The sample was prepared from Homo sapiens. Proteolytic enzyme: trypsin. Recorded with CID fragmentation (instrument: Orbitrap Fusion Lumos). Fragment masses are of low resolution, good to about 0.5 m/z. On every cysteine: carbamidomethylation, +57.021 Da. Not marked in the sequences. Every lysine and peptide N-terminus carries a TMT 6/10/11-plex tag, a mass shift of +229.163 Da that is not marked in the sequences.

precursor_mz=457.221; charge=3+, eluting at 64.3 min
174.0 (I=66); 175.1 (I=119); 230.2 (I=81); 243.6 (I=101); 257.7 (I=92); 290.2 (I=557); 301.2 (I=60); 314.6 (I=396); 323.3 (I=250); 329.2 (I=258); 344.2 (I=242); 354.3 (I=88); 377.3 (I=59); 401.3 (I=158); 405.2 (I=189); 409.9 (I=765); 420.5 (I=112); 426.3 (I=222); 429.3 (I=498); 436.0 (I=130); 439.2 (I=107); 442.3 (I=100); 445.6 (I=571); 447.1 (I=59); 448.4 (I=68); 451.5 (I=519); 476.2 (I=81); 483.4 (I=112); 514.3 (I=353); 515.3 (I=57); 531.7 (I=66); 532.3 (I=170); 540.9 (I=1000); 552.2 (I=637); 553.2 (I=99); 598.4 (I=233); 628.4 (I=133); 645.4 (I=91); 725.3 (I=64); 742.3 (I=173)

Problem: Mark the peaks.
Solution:
- 175.1: y1 +R
- 290.2: y2 +D
- 405.2: y3 +D
- 552.2: y4 +F
- 742.3: y5 +W(+3.99)
- 377.3: b1 +F
- 514.3: b2 +H
- 257.7: b2^2+
- 628.4: b3 +N
- 314.6: b3^2+
- 409.9: b4^2+ +W(+3.99)
- 483.4: b5^2+ +F
- 540.9: b6^2+ +D
- 598.4: b7^2+ +D
- 725.3: y5-NH3
- 531.7: b6-H2O^2+
- 451.5: precursor-H2O^3+
- 515.3: b2 isotope
- 553.2: y4 isotope

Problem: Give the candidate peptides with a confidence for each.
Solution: FHNW(+3.99)FDDR, probability 90%

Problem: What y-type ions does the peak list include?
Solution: y1, y2, y3, y4 and y5.

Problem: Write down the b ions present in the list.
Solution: b1, b2, b3, b4, b5, b6 and b7.

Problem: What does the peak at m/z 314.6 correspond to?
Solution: The ion b3^2+ gives the peak at m/z 314.6; it corresponds to the first 3 residues (FHN), charge 2+.